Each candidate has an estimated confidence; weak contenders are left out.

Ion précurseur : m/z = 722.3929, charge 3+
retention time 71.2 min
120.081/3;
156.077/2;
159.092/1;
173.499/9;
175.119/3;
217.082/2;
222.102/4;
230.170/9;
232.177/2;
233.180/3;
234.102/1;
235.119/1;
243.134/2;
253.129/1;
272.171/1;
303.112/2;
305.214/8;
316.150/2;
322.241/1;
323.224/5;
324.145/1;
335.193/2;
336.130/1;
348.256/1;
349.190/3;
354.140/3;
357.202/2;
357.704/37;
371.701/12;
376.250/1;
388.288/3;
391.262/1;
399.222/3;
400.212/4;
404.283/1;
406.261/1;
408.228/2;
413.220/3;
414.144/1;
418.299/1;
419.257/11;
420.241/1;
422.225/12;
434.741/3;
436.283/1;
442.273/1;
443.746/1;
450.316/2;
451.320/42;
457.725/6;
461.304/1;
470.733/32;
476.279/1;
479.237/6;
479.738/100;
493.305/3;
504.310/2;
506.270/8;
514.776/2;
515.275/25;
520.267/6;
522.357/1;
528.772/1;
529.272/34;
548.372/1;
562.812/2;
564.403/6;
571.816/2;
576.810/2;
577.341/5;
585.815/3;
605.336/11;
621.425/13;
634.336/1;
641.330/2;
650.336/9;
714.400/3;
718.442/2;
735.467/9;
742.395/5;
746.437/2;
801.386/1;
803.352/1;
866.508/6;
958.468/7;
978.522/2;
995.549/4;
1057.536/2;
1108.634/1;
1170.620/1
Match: [TMTpro]-NWHTDVIEMNGIK[TMTpro]
Posterior probability: 0.99
Other possibilities: none
Formula: C84[13C]14H155N21[15N]4O27S
Calculated mass: 2164.1596 Da
Precursor mass error: -1.3 ppm
Bond coverage: 12 of 12
Source protein: Active breakpoint cluster region-related protein (Abr, A0A0G2JTR4)
Protein positions: 607-619
Species: Rattus norvegicus
Labelled peaks:
451.320 y1
564.403 y2
621.425 y3
735.467 y4
866.508 y5
995.549 y6
1108.634 y7
419.257 b1
605.336 b2
742.395 b3
371.701 b3²⁺
422.225 b4²⁺
958.468 b5
479.738 b5²⁺
1057.536 b6
529.272 b6²⁺
1170.620 b7
585.815 b7²⁺
650.336 b8²⁺
801.386 b11²⁺
718.442 y4-NH3
978.522 y6-NH3
413.220 b4-H2O²⁺
470.733 b5-H2O²⁺
520.267 b6-H2O²⁺
576.810 b7-H2O²⁺
641.330 b8-H2O²⁺
391.262 a1
577.341 a2
714.400 a3
217.082 int TD
243.134 int IE
303.112 int MNG
316.150 int TDV
324.145 int WH
336.130 int HTD-H2O
354.140 int HTD
159.092 imm W
305.214 cleaved tag

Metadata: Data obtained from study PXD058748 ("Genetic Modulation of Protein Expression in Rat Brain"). Sampled organism(s): Rattus norvegicus. Recorded for this sample: material: whole brain. Digestion of the proteins employed trypsin. Instrument: Orbitrap Fusion (fragmentation by HCD).